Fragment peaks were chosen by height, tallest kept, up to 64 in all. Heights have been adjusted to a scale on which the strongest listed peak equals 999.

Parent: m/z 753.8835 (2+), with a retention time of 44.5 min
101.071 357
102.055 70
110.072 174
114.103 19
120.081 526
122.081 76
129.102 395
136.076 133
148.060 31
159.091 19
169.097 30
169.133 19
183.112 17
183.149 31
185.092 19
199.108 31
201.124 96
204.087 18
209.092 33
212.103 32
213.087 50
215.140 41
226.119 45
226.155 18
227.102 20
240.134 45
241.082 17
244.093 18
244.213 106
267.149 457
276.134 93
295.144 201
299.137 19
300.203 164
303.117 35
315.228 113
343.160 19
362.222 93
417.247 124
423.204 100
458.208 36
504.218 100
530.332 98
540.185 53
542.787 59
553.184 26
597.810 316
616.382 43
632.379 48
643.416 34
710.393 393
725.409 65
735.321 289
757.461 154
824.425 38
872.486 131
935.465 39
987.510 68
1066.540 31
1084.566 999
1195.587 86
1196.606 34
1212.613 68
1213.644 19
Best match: FFQPDDNLLRLE
Probability: 99%
Chemical formula: C69H103N17O21
Error: +0.7 ppm
Intensity explained: 58%
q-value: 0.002
Neutral mass: 1505.752 Da
Residues whose order the peaks leave open: R10-L11
Fragment ions:
1084.57 y_9
120.08 F immonium
267.15 a_2
101.07 Q immonium
597.81 y_10-H2O^2+
295.14 b_2
757.46 y_6
872.49 y_7
417.25 y_3
423.20 b_3
530.33 y_4
276.13 FQ internal
1195.59 y_10-NH3
102.06 E immonium
987.51 y_8
1212.61 y_10
542.79 y_9^2+
213.09 PD internal
226.12 QP internal
643.42 y_5
148.06 y_1
343.16 DNL internal
185.09 PD-CO internal

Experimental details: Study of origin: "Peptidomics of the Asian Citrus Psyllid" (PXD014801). Organism: Diaphorina citri. The experiment did not involve protease digestion of the sample. The measurements were made on Orbitrap Fusion Lumos.